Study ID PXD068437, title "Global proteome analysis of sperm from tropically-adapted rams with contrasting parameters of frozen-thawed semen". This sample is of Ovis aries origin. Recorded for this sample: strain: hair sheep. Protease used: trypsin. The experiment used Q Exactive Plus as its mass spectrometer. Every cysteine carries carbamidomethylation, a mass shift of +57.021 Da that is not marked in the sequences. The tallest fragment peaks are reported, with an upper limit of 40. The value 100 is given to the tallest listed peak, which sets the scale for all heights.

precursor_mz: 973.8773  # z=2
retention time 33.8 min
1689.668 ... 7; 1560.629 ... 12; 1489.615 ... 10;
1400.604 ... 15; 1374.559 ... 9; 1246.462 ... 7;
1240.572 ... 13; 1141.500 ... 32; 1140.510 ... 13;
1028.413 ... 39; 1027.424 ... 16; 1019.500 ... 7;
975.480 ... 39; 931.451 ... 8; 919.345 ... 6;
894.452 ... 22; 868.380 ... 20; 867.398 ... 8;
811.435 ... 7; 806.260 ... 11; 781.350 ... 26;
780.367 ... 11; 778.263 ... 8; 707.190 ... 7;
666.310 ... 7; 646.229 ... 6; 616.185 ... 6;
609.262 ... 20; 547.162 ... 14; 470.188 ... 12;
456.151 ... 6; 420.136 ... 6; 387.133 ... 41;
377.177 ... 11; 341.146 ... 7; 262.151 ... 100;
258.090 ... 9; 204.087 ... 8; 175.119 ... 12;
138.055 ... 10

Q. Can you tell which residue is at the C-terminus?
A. Arginine, symbol R.

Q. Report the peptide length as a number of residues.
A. The peptide has 16 residues.

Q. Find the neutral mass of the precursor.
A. By the relation M = (m/z − 1.00728) × 2, M is 1945.740 Da.

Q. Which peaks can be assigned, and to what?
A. [(175.12, "y1 +R"), (262.15, "y2 +S"), (377.18, "y3 +N(deam)"), (781.35, "y7"), (868.38, "y8 +S"), (1028.41, "y9 +C"), (1141.50, "y10 +I"), (1240.57, "y11 +V"), (1400.60, "y12 +C"), (1560.63, "y13 +C"), (1689.67, "y14 +E"), (258.09, "b2 +CP"), (387.13, "b3 +E"), (547.16, "b4 +C"), (707.19, "b5 +C"), (806.26, "b6 +V"), (919.35, "b7 +I"), (609.26, "y5-H2O"), (778.26, "a6"), (420.14, "internal-CCV"), (646.23, "internal-PECCV")]

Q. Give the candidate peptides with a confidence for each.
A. CPECCVICSPGSYN(deam)SR
Posterior probability: 99%

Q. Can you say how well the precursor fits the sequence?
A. The m/z should be 973.8786 in theory, so the error is -1.4 ppm.